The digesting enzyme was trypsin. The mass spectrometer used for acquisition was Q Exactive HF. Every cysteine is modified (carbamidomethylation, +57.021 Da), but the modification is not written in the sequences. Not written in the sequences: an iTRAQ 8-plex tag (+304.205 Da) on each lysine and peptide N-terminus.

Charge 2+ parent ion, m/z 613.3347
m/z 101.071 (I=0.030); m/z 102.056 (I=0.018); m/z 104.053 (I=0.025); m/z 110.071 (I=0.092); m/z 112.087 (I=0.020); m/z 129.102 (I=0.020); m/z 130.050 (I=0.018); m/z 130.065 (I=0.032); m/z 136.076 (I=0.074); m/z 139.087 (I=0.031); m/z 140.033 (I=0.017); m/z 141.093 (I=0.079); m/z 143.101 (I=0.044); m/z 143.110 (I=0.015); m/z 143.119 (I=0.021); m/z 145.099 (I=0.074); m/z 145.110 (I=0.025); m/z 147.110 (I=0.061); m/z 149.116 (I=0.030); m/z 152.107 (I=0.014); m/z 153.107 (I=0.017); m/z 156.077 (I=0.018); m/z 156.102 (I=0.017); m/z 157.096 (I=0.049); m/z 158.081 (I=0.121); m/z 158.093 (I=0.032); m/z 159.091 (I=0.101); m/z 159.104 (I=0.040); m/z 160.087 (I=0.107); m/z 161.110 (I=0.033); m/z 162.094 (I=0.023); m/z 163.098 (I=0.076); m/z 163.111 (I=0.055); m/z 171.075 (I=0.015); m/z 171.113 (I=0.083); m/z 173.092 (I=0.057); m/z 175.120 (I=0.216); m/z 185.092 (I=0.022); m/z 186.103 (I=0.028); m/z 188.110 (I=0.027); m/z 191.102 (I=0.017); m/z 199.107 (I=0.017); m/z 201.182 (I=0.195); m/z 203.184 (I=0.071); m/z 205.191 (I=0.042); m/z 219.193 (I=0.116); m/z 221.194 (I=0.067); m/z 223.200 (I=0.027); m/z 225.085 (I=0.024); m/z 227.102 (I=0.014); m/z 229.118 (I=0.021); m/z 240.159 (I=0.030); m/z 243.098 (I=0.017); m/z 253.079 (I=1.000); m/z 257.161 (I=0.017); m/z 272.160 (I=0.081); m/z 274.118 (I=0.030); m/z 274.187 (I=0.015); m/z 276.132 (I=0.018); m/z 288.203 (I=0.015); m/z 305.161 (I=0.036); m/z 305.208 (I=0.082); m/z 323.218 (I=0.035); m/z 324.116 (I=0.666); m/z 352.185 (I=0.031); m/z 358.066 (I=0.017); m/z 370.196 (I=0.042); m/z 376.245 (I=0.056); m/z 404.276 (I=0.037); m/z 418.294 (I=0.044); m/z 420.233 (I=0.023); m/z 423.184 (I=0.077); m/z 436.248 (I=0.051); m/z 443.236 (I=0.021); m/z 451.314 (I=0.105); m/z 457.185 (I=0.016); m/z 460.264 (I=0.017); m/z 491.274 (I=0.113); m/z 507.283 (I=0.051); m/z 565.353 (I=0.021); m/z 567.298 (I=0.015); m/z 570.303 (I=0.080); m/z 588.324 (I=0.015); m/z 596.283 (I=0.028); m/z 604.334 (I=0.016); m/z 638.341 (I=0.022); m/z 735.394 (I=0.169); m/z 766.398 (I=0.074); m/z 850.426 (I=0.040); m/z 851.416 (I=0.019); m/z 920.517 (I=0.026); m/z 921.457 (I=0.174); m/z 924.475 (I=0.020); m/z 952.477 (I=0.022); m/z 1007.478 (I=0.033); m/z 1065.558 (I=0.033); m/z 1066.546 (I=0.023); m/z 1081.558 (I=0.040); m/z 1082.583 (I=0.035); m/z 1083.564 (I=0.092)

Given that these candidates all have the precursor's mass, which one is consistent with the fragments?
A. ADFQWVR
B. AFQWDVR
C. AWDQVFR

A; ADFQWVR.

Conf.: 99%
What each peak is:
101.071,imm(Q)
112.087,imm(R-NH3)
158.093,y1-NH3
159.091,imm(W)
175.120,y1
257.161,y2-NH3
274.187,y2
376.245,b1
443.236,y3-NH3
460.264,y3
491.274,b2
588.324,y4
604.334,prec-H2O++
638.341,b3
735.394,y5
766.398,b4
850.426,y6
952.477,b5